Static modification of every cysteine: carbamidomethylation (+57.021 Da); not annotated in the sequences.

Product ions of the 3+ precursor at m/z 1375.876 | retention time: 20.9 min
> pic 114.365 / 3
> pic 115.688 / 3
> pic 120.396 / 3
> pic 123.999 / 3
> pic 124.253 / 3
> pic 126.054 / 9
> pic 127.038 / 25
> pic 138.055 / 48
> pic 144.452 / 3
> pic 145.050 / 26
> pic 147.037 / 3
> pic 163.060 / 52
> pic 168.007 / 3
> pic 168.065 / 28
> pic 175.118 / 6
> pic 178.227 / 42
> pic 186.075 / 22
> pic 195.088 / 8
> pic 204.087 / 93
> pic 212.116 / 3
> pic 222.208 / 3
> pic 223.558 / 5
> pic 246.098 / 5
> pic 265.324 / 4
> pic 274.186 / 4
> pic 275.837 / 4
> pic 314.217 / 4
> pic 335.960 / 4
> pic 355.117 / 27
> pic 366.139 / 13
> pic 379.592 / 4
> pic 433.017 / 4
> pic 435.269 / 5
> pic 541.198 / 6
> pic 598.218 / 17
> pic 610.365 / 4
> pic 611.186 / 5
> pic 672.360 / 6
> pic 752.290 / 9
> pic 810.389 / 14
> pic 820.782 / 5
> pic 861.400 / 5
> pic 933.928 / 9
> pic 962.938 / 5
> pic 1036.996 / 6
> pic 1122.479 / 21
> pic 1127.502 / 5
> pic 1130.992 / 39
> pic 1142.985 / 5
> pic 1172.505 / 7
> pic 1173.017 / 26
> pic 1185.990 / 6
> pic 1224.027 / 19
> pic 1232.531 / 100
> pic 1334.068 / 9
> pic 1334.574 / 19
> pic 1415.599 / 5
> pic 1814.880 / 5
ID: GHCWGPGPTQCVN[Glycan:HexNAc2Hex9]CSQFLR (confidence 0.90)
Calculated monoisotopic mass: 4124.6066 Da
Bonds covered: 8 of 18
Protein: Receptor tyrosine-protein kinase erbB-2 (ERBB2, P04626)
Taxon: Homo sapiens
Measured neutral mass: 4124.606 Da
Identified fragments: 138.06: HexNAc fragment oxonium | 168.07: HexNAc-2H2O oxonium | 175.12: y1 | 186.08: HexNAc-H2O oxonium | 195.09: b2 | 204.09: HexNAc oxonium | 355.12: b3 | 366.14: HexHexNAc oxonium | 435.27: y3 | 541.20: b4 | 598.22: b5 | 752.29: b7 | 810.39: y6 | 1130.99: Y0^2+ | 1232.53: Y1^2+ | 1334.07: Y2^2+ | 1334.57: Y2^2+ isotope

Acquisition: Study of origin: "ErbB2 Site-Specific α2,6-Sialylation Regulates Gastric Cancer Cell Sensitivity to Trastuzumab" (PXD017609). The sample was sourced from Homo sapiens. Sample conditions: material: ErbB2 immunoprecipitate, gel band. For digestion, trypsin was used. Precursors were fragmented using HCD; instrument: Orbitrap Fusion.